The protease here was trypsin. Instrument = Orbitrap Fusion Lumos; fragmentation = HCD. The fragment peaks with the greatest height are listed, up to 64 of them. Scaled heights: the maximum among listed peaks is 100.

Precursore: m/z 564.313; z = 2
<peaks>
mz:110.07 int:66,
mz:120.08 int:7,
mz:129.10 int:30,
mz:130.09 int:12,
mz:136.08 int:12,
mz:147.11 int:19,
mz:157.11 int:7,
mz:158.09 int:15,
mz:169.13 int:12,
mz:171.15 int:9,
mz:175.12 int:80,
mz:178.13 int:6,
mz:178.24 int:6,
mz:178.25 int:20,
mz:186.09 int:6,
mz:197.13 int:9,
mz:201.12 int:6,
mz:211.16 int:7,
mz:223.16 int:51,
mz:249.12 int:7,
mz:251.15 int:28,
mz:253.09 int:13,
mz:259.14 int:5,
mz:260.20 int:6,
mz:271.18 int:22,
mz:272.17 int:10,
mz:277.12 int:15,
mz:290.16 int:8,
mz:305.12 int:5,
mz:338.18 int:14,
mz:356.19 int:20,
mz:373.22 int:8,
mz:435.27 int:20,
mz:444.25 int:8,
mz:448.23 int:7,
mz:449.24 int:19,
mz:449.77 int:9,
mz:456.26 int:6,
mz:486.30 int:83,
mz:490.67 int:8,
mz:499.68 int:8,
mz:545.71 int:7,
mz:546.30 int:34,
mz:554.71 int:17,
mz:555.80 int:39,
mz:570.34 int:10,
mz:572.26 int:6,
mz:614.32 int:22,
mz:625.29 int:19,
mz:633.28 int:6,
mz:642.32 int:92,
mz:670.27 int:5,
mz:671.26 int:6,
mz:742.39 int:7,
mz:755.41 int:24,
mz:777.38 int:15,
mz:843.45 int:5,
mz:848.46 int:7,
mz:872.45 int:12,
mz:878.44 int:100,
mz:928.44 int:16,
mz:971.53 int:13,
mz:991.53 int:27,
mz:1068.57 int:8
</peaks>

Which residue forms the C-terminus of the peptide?
It is arginine (R).

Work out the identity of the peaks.
| m/z | ion |
|---|---|
| 175.12 | y1 +R |
| 373.22 | y3 +PT |
| 486.30 | y4 +L |
| 872.45 | y8 |
| 971.53 | y9 +V |
| 456.26 | b4 |
| 642.32 | b6 +AD |
| 755.41 | b7 +L |
| 157.11 | y1-H2O |
| 158.09 | y1-NH3 |
| 259.14 | y2-NH3 |
| 356.19 | y3-NH3 |
| 625.29 | b6-NH3 |
| 555.80 | prec-NH3²⁺ |

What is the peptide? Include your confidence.
RVAEADLPTR
Probability correct: 0.99

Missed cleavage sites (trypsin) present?
Yes, 1: after R1.

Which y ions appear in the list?
y1, y3, y4, y8 and y9.

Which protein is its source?
Riboflavin biosynthesis protein RibBA (ribBA, Q2RK05), residues 211 to 220 (other genes whose proteins hold it: 1).